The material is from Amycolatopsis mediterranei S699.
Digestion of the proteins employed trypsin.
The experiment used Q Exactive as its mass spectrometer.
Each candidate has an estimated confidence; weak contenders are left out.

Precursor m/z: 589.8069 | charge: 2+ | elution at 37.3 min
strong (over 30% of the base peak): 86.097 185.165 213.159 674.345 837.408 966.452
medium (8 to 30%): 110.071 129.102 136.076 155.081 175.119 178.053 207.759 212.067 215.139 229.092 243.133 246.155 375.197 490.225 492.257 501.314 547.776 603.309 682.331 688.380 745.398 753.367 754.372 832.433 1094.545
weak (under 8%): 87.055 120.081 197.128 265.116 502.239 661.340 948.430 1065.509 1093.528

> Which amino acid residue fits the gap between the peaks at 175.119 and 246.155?
Observed 71.036, residue mass 71.037, matched to alanine (A).

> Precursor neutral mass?
1177.599 Da = 2 × (m/z − 1.00728).

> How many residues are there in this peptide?
10 amino acid residues.

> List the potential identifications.
LVEYALDEAR (0.99)

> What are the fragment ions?
86.097 -> imm(L/I) | 136.076 -> imm(Y) | 175.119 -> y1 | 185.165 -> a2 | 213.159 -> b2 | 246.155 -> y2 | 375.197 -> y3 | 490.225 -> y4 | 603.309 -> y5 | 674.345 -> y6 | 837.408 -> y7 | 966.452 -> y8

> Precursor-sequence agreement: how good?
Calc. m/z 589.8062, error +1.1 ppm.

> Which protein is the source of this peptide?
GCN5-related N-acetyltransferase (RAM_40685, A0A9R0UD51), residues 112 to 121.